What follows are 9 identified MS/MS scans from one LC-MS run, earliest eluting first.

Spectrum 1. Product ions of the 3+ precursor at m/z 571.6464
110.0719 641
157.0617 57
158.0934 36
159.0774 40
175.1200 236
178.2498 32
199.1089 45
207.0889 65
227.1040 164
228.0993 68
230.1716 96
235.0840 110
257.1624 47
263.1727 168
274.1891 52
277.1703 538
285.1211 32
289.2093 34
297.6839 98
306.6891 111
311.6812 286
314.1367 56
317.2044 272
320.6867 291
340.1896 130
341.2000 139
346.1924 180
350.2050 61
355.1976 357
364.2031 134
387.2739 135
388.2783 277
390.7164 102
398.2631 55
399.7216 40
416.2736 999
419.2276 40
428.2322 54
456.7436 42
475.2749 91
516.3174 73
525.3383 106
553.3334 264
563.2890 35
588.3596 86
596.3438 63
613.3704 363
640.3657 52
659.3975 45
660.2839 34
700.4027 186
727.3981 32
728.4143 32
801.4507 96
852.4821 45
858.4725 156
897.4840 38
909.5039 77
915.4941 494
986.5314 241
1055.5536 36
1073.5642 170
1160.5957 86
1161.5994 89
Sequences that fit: {"(+229.16)-SVHSSAGGTSPEIVR": "99%"}
Share of listed intensity explained: 83% | Measured neutral mass: 1711.917 Da
Labelled peaks: 175.1200 [y1], 274.1891 [y2], 387.2739 [y3], 516.3174 [y4], 613.3704 [y5], 700.4027 [y6], 801.4507 [y7], 858.4725 [y8], 915.4941 [y9], 986.5314 [y10], 1073.5642 [y11], 1160.5957 [y12], 317.2044 [b1], 416.2736 [b2], 553.3334 [b3], 277.1703 [b3++], 640.3657 [b4], 320.6867 [b4++], 727.3981 [b5], 364.2031 [b5++], 399.7216 [b6++], 428.2322 [b7++], 456.7436 [b8++], 158.0934 [y1-NH3], 257.1624 [y2-NH3], 596.3438 [y5-NH3], 897.4840 [y9-H2O], 1055.5536 [y11-H2O], 398.2631 [b2-H2O], 311.6812 [b4-H2O++], 355.1976 [b5-H2O++], 390.7164 [b6-H2O++], 419.2276 [b7-H2O++], 289.2093 [a1], 388.2783 [a2], 525.3383 [a3], 159.0774 [internal-SA], 199.1089 [internal-PE-CO], 227.1040 [internal-PE], 314.1367 [internal-SPE], 340.1896 [internal-PEI], 110.0719 [immonium H], 230.1716 [whole tag], 1161.5994 [y12 M+1]

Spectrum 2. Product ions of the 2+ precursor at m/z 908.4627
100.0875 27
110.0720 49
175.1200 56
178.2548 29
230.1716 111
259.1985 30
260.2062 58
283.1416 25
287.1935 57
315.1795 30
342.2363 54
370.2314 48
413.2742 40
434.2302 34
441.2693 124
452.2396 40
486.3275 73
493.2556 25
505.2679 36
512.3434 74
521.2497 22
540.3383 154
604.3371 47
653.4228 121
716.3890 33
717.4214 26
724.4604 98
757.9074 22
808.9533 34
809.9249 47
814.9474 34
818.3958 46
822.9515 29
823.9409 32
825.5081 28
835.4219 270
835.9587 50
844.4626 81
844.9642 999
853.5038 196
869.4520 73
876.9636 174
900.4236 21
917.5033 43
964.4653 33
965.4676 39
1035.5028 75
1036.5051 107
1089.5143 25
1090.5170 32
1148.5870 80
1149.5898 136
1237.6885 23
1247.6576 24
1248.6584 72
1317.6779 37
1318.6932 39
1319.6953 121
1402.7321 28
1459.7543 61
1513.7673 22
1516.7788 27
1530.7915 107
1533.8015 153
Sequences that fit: {"(+229.16)-GM(+15.99)AVLAEPGQTHGM(+15.99)R": "90%"}
Share of listed intensity explained: 38% | Measured neutral mass: 1814.911 Da
Labelled peaks: 175.1200 [y1], 287.1935 [b1], 434.2302 [b2], 505.2679 [b3], 604.3371 [b4], 717.4214 [b5], 917.5033 [b7], 315.1795 [y3-CH4SO], 452.2396 [y4-CH4SO], 835.4219 [y8-CH4SO], 964.4653 [y9-CH4SO], 1035.5028 [y10-CH4SO], 1148.5870 [y11-CH4SO], 1247.6576 [y12-CH4SO], 1318.6932 [y13-CH4SO], 370.2314 [b2-CH4SO], 441.2693 [b3-CH4SO], 540.3383 [b4-CH4SO], 653.4228 [b5-CH4SO], 724.4604 [b6-CH4SO], 853.5038 [b7-CH4SO], 259.1985 [a1], 110.0720 [immonium H], 230.1716 [whole tag], 965.4676 [y9-CH4SO M+1]

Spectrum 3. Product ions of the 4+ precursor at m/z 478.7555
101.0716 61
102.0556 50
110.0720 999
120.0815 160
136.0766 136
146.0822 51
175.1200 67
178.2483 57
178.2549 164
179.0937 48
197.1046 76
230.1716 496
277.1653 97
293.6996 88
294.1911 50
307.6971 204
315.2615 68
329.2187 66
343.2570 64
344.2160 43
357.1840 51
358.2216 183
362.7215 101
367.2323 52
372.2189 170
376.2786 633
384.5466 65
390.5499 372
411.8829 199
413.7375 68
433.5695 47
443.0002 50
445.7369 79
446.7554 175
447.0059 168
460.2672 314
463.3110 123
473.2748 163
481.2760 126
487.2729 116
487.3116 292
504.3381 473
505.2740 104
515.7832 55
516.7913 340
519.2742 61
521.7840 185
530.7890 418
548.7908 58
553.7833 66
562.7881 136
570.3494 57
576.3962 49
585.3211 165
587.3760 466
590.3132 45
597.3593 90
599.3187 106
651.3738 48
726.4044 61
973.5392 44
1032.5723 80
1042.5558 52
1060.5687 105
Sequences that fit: {"(+229.16)-IRDEM(+15.99)FSHM(+15.99)QK(+229.16)": "99%"}
Share of listed intensity explained: 49% | Measured neutral mass: 1910.993 Da
Labelled peaks: 376.2786 [y1], 504.3381 [y2], 651.3738 [y3], 343.2570 [b1], 307.6971 [b3++], 372.2189 [b4++], 445.7369 [b5++], 519.2742 [b6++], 562.7881 [b7++], 487.3116 [y2-NH3], 587.3760 [y3-CH4SO], 597.3593 [b3-NH3], 726.4044 [b4-NH3], 973.5392 [b6-CH4SO], 1060.5687 [b7-CH4SO], 553.7833 [b7-H2O++], 315.2615 [a1], 101.0716 [immonium Q], 102.0556 [immonium E], 110.0720 [immonium H], 120.0815 [immonium F], 230.1716 [whole tag]

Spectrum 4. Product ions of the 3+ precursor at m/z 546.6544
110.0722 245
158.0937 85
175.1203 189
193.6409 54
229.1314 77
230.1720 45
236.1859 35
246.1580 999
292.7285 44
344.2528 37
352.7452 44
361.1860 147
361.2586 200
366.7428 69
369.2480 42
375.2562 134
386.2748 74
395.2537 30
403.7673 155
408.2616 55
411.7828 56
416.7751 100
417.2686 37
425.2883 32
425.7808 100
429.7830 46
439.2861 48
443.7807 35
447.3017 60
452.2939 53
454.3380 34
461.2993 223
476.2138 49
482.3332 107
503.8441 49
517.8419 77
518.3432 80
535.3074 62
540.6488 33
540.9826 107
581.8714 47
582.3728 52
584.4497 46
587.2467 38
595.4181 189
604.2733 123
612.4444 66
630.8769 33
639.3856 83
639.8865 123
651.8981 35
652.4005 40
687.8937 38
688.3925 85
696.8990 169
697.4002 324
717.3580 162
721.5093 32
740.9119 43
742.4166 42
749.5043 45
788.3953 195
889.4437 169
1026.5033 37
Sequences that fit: {"(+229.16)-RIIHTALQDDAR": "99%"}
Share of listed intensity explained: 74% | Measured neutral mass: 1636.941 Da
Labelled peaks: 175.1203 [y1], 246.1580 [y2], 361.1860 [y3], 476.2138 [y4], 604.2733 [y5], 717.3580 [y6], 788.3953 [y7], 889.4437 [y8], 1026.5033 [y9], 386.2748 [b1], 193.6409 [b1++], 612.4444 [b3], 749.5043 [b4], 375.2562 [b4++], 425.7808 [b5++], 461.2993 [b6++], 517.8419 [b7++], 581.8714 [b8++], 639.3856 [b9++], 696.8990 [b10++], 158.0937 [y1-NH3], 229.1314 [y2-NH3], 587.2467 [y5-NH3], 482.3332 [b2-NH3], 595.4181 [b3-NH3], 366.7428 [b4-NH3++], 416.7751 [b5-H2O++], 417.2686 [b5-NH3++], 452.2939 [b6-H2O++], 630.8769 [b9-NH3++], 687.8937 [b10-H2O++], 688.3925 [b10-NH3++], 584.4497 [a3], 721.5093 [a4], 540.6488 [p-H2O+++], 110.0722 [immonium H], 230.1720 [whole tag], 518.3432 [b7++ M+1], 582.3728 [b8++ M+1], 639.8865 [b9++ M+1]

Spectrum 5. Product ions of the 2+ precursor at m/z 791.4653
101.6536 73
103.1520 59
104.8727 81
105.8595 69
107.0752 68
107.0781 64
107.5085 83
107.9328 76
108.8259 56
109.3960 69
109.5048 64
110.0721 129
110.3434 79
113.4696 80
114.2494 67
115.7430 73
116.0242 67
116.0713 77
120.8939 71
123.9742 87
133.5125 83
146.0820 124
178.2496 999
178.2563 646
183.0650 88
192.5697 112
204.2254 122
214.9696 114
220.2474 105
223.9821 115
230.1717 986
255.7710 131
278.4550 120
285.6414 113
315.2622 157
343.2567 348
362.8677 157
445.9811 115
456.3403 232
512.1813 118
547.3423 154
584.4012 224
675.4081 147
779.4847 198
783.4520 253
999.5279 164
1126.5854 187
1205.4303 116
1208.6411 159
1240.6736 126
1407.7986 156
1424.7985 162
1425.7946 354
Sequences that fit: {"(+229.16)-ILQGHEQGNK(+229.16)": "98%"}
Share of listed intensity explained: 29% | Measured neutral mass: 1580.916 Da
Labelled peaks: 547.3423 [y3], 675.4081 [y4], 1126.5854 [y8], 343.2567 [b1], 456.3403 [b2], 584.4012 [b3], 315.2622 [a1], 110.0721 [immonium H], 230.1717 [whole tag]

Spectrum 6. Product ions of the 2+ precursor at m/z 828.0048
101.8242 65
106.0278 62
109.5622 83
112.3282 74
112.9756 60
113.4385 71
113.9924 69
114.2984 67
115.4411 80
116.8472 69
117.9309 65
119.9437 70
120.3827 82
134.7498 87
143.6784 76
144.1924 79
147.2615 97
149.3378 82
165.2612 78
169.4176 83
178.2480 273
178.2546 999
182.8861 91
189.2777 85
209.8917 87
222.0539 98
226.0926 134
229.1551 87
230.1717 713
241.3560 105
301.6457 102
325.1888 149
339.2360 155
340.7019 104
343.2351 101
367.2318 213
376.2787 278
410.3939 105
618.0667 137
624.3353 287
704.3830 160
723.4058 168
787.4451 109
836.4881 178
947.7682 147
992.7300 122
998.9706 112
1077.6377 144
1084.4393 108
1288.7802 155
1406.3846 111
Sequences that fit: {"(+229.16)-HAGEVLIQTTK(+229.16)": "99%"}
Share of listed intensity explained: 31% | Measured neutral mass: 1653.995 Da
Labelled peaks: 376.2787 [y1], 1288.7802 [y10], 367.2318 [b1], 624.3353 [b4], 723.4058 [b5], 836.4881 [b6], 1077.6377 [b8], 339.2360 [a1], 230.1717 [whole tag]

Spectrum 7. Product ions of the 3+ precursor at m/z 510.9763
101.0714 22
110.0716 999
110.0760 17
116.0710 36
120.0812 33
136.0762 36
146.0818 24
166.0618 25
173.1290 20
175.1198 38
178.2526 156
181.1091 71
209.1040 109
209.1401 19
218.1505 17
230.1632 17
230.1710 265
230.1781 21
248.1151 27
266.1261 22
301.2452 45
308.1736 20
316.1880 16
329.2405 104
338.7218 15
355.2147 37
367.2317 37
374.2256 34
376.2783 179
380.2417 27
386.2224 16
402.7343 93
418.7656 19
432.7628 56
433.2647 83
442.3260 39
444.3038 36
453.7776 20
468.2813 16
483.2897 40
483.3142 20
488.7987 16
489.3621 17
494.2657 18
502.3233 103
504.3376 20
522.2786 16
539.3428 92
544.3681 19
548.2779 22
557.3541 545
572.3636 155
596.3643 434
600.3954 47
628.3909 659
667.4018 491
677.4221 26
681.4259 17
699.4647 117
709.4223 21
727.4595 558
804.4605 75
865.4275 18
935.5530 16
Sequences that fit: {"(+229.16)-VLDAVHAGYK(+229.16)": "99%"}
Share of listed intensity explained: 79% | Measured neutral mass: 1529.907 Da
Labelled peaks: 376.2783 [y1], 539.3428 [y2], 596.3643 [y3], 667.4018 [y4], 804.4605 [y5], 402.7343 [y5++], 329.2405 [b1], 442.3260 [b2], 557.3541 [b3], 628.3909 [b4], 727.4595 [b5], 432.7628 [b6++], 935.5530 [b7], 468.2813 [b7++], 301.2452 [a1], 600.3954 [a4], 699.4647 [a5], 181.1091 [internal-HA-CO], 209.1040 [internal-HA], 266.1261 [internal-HAG], 308.1736 [internal-AVH], 110.0716 [immonium H], 136.0762 [immonium Y], 230.1710 [whole tag]

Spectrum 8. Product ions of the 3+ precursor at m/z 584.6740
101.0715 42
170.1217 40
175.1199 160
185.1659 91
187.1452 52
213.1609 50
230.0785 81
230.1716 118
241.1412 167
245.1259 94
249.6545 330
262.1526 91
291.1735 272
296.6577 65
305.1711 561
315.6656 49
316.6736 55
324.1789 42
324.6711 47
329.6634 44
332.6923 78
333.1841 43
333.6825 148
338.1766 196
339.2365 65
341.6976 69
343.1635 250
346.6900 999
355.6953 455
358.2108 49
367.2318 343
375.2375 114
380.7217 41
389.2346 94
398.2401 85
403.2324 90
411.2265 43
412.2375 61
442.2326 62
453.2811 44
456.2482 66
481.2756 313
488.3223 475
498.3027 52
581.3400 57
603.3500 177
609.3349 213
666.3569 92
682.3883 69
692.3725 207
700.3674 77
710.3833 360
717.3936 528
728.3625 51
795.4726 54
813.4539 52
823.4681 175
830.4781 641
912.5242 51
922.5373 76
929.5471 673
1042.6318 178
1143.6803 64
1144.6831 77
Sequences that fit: {"(+229.16)-HNQTIVLNDLLSR": "99%"}
Share of listed intensity explained: 82% | Measured neutral mass: 1751.000 Da
Labelled peaks: 175.1199 [y1], 262.1526 [y2], 375.2375 [y3], 488.3223 [y4], 603.3500 [y5], 717.3936 [y6], 830.4781 [y7], 929.5471 [y8], 1042.6318 [y9], 1143.6803 [y10], 367.2318 [b1], 481.2756 [b2], 241.1412 [b2++], 609.3349 [b3], 305.1711 [b3++], 710.3833 [b4], 355.6953 [b4++], 823.4681 [b5], 412.2375 [b5++], 922.5373 [b6], 245.1259 [y2-NH3], 358.2108 [y3-NH3], 700.3674 [y6-NH3], 813.4539 [y7-NH3], 912.5242 [y8-NH3], 296.6577 [b3-NH3++], 692.3725 [b4-H2O], 346.6900 [b4-H2O++], 403.2324 [b5-H2O++], 339.2365 [a1], 453.2811 [a2], 581.3400 [a3], 682.3883 [a4], 795.4726 [a5], 185.1659 [internal-IV-CO], 213.1609 [internal-IV], 230.0785 [internal-ND], 343.1635 [internal-LND], 442.2326 [internal-VLND], 456.2482 [internal-LNDL], 101.0715 [immonium Q], 230.1716 [whole tag], 1144.6831 [y10 M+1]

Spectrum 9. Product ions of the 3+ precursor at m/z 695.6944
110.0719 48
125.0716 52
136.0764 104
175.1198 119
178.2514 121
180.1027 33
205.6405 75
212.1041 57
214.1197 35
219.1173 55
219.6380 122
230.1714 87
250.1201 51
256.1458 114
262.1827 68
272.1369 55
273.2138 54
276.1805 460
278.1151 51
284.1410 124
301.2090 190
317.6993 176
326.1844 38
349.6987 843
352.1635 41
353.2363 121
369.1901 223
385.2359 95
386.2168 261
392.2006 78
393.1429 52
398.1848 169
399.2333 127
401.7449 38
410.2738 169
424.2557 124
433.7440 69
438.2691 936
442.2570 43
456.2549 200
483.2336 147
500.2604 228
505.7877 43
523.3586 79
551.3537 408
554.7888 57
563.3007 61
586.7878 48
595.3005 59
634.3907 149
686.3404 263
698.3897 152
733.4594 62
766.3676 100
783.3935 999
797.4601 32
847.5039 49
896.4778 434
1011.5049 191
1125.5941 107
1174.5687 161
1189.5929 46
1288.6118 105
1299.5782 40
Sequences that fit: {"(+229.16)-AHLM(+15.99)VNYDLPWNPNR": "99%"}
Share of listed intensity explained: 86% | Measured neutral mass: 2084.061 Da
Labelled peaks: 175.1198 [y1], 386.2168 [y3], 500.2604 [y4], 686.3404 [y5], 783.3935 [y6], 392.2006 [y6++], 896.4778 [y7], 1011.5049 [y8], 1174.5687 [y9], 1288.6118 [y10], 301.2090 [b1], 438.2691 [b2], 219.6380 [b2++], 551.3537 [b3], 276.1805 [b3++], 698.3897 [b4], 349.6987 [b4++], 797.4601 [b5], 399.2333 [b5++], 456.2549 [b6++], 1189.5929 [b8], 595.3005 [b8++], 272.1369 [y2-NH3], 369.1901 [y3-NH3], 483.2336 [y4-NH3], 766.3676 [y6-NH3], 634.3907 [b4-CH4SO], 733.4594 [b5-CH4SO], 847.5039 [b6-CH4SO], 1125.5941 [b8-CH4SO], 586.7878 [b8-NH3++], 273.2138 [a1], 410.2738 [a2], 523.3586 [a3], 212.1041 [internal-NP], 214.1197 [internal-VN], 250.1201 [internal-NY-CO], 256.1458 [internal-PW-CO], 278.1151 [internal-NY], 284.1410 [internal-PW], 393.1429 [internal-NYD], 398.1848 [internal-HLM(+15.99)], 110.0719 [immonium H], 136.0764 [immonium Y], 230.1714 [whole tag]

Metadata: The sample under study is from Desulfitobacterium hafniense DCB-2. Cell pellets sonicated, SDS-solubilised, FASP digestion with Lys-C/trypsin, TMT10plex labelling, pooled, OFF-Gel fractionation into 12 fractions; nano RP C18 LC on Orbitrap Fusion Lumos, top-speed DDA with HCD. The sample: strain: DCB-2; material: cells; extract: OFF-Gel peptide fraction; fraction: 09. Digestion: trypsin. The measurements used Orbitrap Fusion Lumos as the mass spectrometer and HCD for fragmentation.